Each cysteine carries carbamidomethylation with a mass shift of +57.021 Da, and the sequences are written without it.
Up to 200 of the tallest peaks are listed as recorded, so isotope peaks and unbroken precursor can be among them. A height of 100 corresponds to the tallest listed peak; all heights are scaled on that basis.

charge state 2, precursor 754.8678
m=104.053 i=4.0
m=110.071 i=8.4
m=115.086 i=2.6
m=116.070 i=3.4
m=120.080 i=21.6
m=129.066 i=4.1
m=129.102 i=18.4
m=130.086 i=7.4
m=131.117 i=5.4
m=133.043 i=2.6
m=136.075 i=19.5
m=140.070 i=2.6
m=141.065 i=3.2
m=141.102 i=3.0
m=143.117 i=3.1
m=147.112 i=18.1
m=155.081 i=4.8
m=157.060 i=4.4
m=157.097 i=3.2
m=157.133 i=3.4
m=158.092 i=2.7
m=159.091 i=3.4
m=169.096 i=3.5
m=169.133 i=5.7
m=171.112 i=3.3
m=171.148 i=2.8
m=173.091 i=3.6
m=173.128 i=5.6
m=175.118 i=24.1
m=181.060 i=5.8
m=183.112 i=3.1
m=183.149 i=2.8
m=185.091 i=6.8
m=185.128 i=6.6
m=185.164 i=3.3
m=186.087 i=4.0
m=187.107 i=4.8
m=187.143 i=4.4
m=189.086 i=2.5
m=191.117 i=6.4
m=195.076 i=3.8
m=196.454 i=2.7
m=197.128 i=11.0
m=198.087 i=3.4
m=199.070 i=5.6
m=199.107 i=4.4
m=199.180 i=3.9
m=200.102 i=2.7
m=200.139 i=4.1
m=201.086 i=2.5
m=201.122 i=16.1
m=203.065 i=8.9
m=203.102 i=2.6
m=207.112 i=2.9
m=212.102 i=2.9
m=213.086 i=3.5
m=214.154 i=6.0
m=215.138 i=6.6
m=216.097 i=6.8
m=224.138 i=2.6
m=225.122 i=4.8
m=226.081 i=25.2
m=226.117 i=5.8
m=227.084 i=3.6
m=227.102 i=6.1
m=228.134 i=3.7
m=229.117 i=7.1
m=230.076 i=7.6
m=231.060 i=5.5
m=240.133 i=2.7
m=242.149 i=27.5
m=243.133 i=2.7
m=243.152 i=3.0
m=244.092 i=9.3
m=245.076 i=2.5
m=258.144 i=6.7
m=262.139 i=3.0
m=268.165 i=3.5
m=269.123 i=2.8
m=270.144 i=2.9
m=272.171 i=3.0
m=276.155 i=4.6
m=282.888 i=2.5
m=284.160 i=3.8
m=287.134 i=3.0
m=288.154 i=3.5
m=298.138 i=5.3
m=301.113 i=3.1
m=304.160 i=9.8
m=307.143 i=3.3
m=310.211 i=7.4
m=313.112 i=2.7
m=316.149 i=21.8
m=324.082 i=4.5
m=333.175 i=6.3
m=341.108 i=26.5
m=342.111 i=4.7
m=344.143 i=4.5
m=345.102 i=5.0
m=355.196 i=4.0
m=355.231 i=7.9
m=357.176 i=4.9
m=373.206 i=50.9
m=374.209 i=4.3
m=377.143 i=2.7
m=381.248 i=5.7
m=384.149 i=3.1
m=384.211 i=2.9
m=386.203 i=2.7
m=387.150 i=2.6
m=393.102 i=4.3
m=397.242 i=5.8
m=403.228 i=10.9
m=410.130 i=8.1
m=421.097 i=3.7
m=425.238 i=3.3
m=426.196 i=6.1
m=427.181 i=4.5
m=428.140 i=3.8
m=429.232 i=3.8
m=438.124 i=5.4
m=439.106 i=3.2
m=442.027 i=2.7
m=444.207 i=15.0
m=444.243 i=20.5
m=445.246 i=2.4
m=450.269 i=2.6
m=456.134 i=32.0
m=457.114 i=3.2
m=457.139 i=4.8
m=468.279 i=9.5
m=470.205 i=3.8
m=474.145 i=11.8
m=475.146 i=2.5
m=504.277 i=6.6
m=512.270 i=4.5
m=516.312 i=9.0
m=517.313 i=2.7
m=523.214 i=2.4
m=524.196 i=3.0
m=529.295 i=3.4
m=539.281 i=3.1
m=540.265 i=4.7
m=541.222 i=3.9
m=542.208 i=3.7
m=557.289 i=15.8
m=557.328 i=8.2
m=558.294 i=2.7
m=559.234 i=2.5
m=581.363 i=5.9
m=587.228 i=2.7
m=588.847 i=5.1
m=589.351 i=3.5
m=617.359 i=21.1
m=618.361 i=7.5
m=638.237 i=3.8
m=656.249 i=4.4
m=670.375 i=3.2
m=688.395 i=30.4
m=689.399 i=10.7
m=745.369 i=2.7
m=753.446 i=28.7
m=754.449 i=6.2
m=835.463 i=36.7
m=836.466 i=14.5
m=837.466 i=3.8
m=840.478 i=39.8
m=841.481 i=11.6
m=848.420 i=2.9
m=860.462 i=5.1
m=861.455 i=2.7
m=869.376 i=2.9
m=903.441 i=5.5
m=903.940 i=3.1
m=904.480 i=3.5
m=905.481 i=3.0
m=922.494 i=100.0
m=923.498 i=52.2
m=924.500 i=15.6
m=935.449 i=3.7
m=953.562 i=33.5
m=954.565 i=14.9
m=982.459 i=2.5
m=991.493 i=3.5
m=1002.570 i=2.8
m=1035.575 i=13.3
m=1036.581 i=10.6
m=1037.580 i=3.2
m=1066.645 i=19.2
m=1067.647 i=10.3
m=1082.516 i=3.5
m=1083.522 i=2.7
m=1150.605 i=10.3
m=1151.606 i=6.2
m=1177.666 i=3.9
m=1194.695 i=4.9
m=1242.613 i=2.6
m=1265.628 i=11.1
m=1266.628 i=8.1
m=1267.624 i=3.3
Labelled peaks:
  175.12 y1
  304.16 y2
  403.23 y3
  516.31 y4
  617.36 y5
  688.40 y6
  835.46 y7
  922.49 y8
  1035.58 y9
  1150.61 y10
  1265.63 y11
  244.09 b2
  474.15 b4
  587.23 b5
  158.09 y1-17
  287.13 y2-17
  386.20 y3-17
  904.48 y8-18
  226.08 b2-18
  341.11 b3-18
  456.13 b4-18
  457.11 b4-17
  656.25 b6-18
  216.10 a2
  559.23 a5
  344.14 int(DDI)
  345.10 int(NDD)
  120.08 immonium F
  227.08 b2-18 13C
  342.11 b3-18 13C
  457.14 b4-18 13C
  475.15 b4 13C
  517.31 y4 13C
  618.36 y5 13C
  689.40 y6 13C
  836.47 y7 13C
  837.47 y7 13C2
  905.48 y8-18 13C
  923.50 y8 13C
  924.50 y8 13C2
  1036.58 y9 13C
  1037.58 y9 13C2
  1151.61 y10 13C
  1266.63 y11 13C
  1267.62 y11 13C2
Peptide candidates:
  ENDDISFATLVER 99%
Modifications: none
Monoisotopic mass: 1507.7155 Da
Error: +3.7 ppm
Explained intensity: 38%
Bond coverage: 11 of 12
Probable second peptide in the scan: SDIQLLSPVLAPEK, charge 2, m/z 755.43; its peaks: y1 147.11, b2 203.07, y2 276.16, b3 316.15, y3 373.21, b4 444.21, y4 444.24, b5 557.29, y5 557.33, b6 670.38, y7 753.45, y8 840.48, y9 953.56, y10 1066.65

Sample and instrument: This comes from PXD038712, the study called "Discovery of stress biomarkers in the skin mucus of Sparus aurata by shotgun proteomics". Species: Sparus aurata. Experimental condition: material: skin mucus; treatment: hypoxia. Digestion of the proteins employed trypsin. Mass spectrometer: Q Exactive.